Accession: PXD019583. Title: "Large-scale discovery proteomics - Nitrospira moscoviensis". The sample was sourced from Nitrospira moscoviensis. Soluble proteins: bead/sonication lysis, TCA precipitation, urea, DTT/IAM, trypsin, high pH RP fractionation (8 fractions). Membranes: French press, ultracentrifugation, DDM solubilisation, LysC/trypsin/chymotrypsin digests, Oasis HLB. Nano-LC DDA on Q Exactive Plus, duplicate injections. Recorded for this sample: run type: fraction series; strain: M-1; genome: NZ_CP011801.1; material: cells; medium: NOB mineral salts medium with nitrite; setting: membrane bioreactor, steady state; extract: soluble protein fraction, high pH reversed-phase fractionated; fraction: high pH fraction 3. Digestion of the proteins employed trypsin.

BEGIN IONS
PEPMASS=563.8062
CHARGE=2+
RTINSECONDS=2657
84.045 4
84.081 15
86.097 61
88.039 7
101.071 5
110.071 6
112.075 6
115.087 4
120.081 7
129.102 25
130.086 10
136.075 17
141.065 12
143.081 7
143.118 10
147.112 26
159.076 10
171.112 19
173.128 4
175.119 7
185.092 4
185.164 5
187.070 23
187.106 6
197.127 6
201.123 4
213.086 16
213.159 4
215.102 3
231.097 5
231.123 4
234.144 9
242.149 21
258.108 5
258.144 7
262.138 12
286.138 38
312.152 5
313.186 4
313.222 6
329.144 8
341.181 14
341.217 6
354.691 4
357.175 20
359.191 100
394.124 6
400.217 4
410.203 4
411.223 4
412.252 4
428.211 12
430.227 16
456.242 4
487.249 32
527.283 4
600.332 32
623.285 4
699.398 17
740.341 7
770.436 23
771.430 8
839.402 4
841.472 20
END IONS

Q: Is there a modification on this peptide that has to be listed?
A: No, there is none to report.

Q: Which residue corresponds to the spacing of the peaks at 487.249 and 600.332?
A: Spacing 113.083 -> leucine or isoleucine (L/I), residue mass 113.084.

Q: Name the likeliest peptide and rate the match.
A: {"ADVAAVLGAPDK": 0.99}

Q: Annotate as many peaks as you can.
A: 147.112 y1, 262.138 y2, 359.191 y3, 430.227 y4, 487.249 y5, 600.332 y6, 699.398 y7, 770.436 y8, 841.472 y9, 187.070 b2, 286.138 b3, 357.175 b4, 428.211 b5, 527.283 b6, 129.102 y1-H2O, 130.086 y1-NH3, 341.181 y3-H2O, 410.203 b5-H2O, 159.076 a2, 258.144 a3, 400.217 a5, 115.087 internal-AA-CO, 143.081 internal-AA, 143.118 internal-VA-CO, 171.112 internal-VA, 185.092 internal-PD-CO, 185.164 internal-VL-CO, 187.106 internal-DV-CO, 213.086 internal-PD, 213.159 internal-VL, 215.102 internal-DV, 242.149 internal-VAA, 341.217 internal-VAAV, 84.081 imm. K-NH3, 86.097 imm. L/I, 88.039 imm. D

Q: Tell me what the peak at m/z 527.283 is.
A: What appears at m/z 527.283 is b6, namely the first 6 residues (ADVAAV), charge 1+.

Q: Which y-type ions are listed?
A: y1, y2, y3, y4, y5, y6, y7, y8 and y9.

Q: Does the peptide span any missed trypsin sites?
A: Count: 0.

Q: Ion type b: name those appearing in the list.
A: b2, b3, b4, b5 and b6.